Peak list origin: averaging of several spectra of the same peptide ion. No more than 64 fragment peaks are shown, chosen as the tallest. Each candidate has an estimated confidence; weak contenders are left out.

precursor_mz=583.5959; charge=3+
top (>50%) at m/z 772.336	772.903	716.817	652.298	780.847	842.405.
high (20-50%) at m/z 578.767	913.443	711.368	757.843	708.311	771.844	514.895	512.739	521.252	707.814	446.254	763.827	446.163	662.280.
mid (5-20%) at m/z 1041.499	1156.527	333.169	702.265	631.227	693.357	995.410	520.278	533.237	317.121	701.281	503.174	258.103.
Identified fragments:
  333.169 y3
  446.254 y4
  711.368 y6
  842.405 y7
  913.443 y8
  1041.499 y9
  521.252 y9 2+
  1156.527 y10
  578.767 y10 2+
  652.298 y11 2+
  716.817 y12 2+
  780.847 y13 2+
  317.121 b3
  446.163 b4
  693.357 y6-H2O
  512.739 y9-NH3 2+
  707.814 y12-H2O 2+
  708.311 y12-NH3 2+
  771.844 y13-H2O 2+
  772.336 y13-NH3 2+
  258.103 internal-QE
Ranking:
- GMQEFDQAMQHLEGK - confident
Modifications: none; Formula: C73H113N21O25S2; Theoretical neutral mass: 1747.7658 Da; Bond coverage: 10 of 14

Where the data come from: organism=Zea mays. Which fragmentation method? CID.